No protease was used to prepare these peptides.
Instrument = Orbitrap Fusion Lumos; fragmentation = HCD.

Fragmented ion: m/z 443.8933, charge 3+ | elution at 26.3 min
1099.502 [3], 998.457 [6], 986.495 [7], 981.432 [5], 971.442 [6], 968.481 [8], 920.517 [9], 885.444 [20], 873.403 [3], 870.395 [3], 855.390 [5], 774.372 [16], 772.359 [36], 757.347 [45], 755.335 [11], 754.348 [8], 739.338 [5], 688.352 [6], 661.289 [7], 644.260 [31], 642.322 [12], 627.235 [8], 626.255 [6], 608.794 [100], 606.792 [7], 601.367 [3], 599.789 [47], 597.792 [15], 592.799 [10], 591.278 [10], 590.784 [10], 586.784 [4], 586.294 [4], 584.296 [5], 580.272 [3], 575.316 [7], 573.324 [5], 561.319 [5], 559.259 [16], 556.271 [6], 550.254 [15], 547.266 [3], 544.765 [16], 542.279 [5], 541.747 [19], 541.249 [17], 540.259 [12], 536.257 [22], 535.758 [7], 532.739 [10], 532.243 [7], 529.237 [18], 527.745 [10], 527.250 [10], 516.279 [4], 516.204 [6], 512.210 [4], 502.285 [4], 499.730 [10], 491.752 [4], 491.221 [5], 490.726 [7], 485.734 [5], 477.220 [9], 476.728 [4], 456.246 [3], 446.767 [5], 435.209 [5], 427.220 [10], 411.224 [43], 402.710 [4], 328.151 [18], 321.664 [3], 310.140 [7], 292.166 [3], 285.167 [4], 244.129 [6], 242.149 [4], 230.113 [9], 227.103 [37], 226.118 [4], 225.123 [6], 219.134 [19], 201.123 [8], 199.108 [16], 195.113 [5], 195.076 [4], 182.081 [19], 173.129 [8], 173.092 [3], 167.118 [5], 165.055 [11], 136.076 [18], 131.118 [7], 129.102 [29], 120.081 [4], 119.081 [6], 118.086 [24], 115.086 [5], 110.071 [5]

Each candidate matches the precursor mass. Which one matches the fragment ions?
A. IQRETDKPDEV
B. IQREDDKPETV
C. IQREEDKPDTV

Chosen: B (IQREDDKPETV). In terms of matched b and y ions, the counts are 6 for A, 14 for B and 7 for C.

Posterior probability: 99%
Identified fragments:
m/z 118.086: y1
m/z 201.123: y2-H2O
m/z 219.134: y2
m/z 225.123: b2-NH3
m/z 242.149: b2
m/z 310.140: internal PET-H2O
m/z 321.664: b5++
m/z 328.151: internal PET
m/z 427.220: y4-H2O
m/z 456.246: internal KPET
m/z 491.752: b8++
m/z 516.204: internal REDD
m/z 529.237: internal QRED
m/z 535.758: y9-H2O++
m/z 536.257: y9-NH3++
m/z 544.765: y9++
m/z 547.266: b9-H2O++
m/z 556.271: b9++
m/z 573.324: y5
m/z 597.792: b10-H2O++
m/z 599.789: y10-H2O++
m/z 606.792: b10++
m/z 608.794: y10++
m/z 642.322: b5
m/z 688.352: y6
m/z 739.338: b6-H2O
m/z 757.347: b6
m/z 885.444: b7